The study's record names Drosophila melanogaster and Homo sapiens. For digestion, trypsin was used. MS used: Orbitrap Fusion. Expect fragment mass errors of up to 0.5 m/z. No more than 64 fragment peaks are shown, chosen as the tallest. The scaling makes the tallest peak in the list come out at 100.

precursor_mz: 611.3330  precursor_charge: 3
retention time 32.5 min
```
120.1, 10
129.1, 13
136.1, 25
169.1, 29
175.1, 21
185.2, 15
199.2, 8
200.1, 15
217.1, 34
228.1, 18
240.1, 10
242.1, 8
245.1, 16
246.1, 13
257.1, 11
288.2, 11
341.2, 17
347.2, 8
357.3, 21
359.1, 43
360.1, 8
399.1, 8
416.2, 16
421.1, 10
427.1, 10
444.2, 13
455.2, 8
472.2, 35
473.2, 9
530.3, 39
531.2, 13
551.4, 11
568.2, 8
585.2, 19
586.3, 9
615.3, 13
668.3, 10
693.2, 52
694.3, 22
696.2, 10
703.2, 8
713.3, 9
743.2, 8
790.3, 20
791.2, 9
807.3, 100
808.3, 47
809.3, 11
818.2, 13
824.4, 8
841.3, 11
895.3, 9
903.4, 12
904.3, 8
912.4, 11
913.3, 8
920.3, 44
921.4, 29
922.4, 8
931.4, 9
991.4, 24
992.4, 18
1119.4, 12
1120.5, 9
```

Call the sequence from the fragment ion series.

Charge 3+ and m/z 611.3330 put the neutral mass of the precursor at 1830.977 Da.

The y series is read from the C-terminus and starts from water plus a proton (19.018):
y1 175.1: +156.1 = R
y2 288.2: +113.1 = L/I
y3 416.2: +128.0 = K/Q
y4 530.3: +114.1 = N
y5 693.2: +162.9 = Y
y6 807.3: +114.1 = N
y7 920.3: +113.0 = L/I
y8 991.4: +71.1 = A
y9 1119.4: +128.0 = K/Q
Delta mass, final y ion to intact peptide (MH+): 712.6 = a gap, left open

b ladder, read from the N-terminal end, beginning with a proton (1.007):
b2 245.1: +244.1 = a gap that fits D + E, or F + P, or L/I + M, or M(+15.99) + P (order open)
b3 359.1: +114.0 = N
b4 472.2: +113.1 = L/I
b5 585.2: +113.0 = L/I
b6 713.3: +128.1 = K/Q
b7 841.3: +128.0 = K/Q
b8 912.4: +71.1 = A

The steps fix {244.1}NLL(K/Q)(K/Q)ALNYN(K/Q)LR, where a mass stands for residues that they leave open. L is written for L/I.

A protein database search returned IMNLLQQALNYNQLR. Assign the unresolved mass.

- IM: calculated 244.125, observed 244.1
The peptide's calculated mass is 1830.977 Da.

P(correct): 0.99
Peak annotations:
m/z 136.1: Y immonium
m/z 175.1: y1
m/z 217.1: a2
m/z 245.1: b2
m/z 288.2: y2
m/z 341.2: b3-H2O
m/z 347.2: y5 2+
m/z 359.1: b3
m/z 360.1: b3 iso1
m/z 399.1: y3-NH3
m/z 416.2: y3
m/z 421.1: b7 2+
m/z 444.2: a4
m/z 472.2: b4
m/z 473.2: b4 iso1
m/z 530.3: y4
m/z 531.2: y4 iso1
m/z 568.2: b5-NH3
m/z 585.2: b5
m/z 586.3: b5 iso1
m/z 693.2: y5
m/z 694.3: y5 iso1
m/z 713.3: b6
m/z 790.3: y6-NH3
m/z 791.2: y6-NH3 iso1
m/z 807.3: y6
m/z 808.3: y6 iso1
m/z 824.4: b7-NH3
m/z 841.3: b7
m/z 903.4: y7-NH3
m/z 904.3: y7-NH3 iso1
m/z 912.4: b8
m/z 913.3: b8 iso1
m/z 920.3: y7
m/z 921.4: y7 iso1
m/z 991.4: y8
m/z 992.4: y8 iso1
m/z 1119.4: y9
m/z 1120.5: y9 iso1